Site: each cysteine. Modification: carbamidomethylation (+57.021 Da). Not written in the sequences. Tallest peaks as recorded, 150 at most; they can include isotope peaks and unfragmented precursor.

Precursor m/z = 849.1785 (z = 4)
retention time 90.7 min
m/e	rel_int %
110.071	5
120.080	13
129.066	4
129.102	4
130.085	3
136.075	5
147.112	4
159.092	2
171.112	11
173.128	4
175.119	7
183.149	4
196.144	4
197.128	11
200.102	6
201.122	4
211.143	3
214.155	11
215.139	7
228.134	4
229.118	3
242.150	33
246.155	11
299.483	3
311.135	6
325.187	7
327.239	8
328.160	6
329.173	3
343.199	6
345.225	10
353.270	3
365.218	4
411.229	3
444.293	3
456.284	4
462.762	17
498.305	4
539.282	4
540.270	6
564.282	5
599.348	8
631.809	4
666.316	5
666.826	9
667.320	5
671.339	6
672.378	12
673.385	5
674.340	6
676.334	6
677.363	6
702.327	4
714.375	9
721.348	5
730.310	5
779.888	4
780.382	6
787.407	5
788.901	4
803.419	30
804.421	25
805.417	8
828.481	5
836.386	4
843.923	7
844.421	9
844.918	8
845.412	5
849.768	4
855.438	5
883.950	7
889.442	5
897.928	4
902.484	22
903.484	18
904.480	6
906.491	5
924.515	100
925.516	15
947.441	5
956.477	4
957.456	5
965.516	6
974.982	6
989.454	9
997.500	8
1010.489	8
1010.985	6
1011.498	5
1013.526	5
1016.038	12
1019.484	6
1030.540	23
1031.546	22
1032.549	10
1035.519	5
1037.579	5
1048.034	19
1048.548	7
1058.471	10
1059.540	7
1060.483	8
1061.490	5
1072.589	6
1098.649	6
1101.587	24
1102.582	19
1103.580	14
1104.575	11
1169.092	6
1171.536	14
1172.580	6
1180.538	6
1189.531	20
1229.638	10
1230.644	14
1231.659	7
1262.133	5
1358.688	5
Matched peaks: 175.119 y(1) +R | 246.155 y(2) +A | 345.225 y(3) +V | 444.293 y(4) +V | 672.378 y(6) +NN | 803.419 y(7) +M | 902.484 y(8) +V | 1030.540 y(9) +Q | 1101.587 y(10) +A | 1229.638 y(11) +Q | 242.150 b(2) +QL | 788.901 b(14)^2 | 1013.526 y(9)-17 | 411.229 b(4)-17 | 539.282 b(5)-18 | 540.270 b(5)-17 | 666.316 b(12)-18^2 | 666.826 b(12)-17^2 | 779.888 b(14)-18^2 | 780.382 b(14)-17^2 | 843.923 b(15)-18^2 | 844.421 b(15)-17^2 | 1010.489 b(18)-17^2 | 214.155 a(2) | 328.160 int AQQ | 110.071 H immonium | 120.080 F immonium | 673.385 y(6)+i | 804.421 y(7)+i | 805.417 y(7)+2i | 844.918 b(15)-17^2+i | 845.412 b(15)-17^2+2i | 903.484 y(8)+i | 904.480 y(8)+2i | 1010.985 b(18)-17^2+i | 1031.546 y(9)+i | 1032.549 y(9)+2i | 1102.582 y(10)+i | 1103.580 y(10)+2i | 1104.575 y(10)+3i | 1230.644 y(11)+i
Candidates:
1. QLSVEMNPHLEALNQFNAQQAQVMNNVVAR 90%
Mods: none; Monoisotopic mass: 3392.6718 Da; Precursor mass error: +3.9 ppm; Intensity explained: 44%; Cleavages seen: 12 of 29; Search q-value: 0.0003; Taxon: Toxoplasma gondii; Neutral mass: 3392.685 Da; Order not shown by the fragments: Q1-L2, S3-N14, Q15-Q19
Further peaks fit a co-eluting peptide: LGALTSDSEDAEITNLGHLM[+15.9949]M[+15.9949]QLPIDTHLTK, 4+, precursor 849.93. Ions: 147.112 y(1) | 171.112 b(2) | 456.284 b(5) | 498.305 y(4) | 599.348 y(5) | 714.375 y(6) | 924.515 y(8) | 1060.483 b(11)

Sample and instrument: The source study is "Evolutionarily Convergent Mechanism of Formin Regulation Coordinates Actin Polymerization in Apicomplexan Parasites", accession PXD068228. Sample from Toxoplasma gondii ME49. Sample conditions: strain: ME49; extract: in-gel tryptic digest. Proteins were subjected to digestion with trypsin. The mass spectrometer was Orbitrap Eclipse.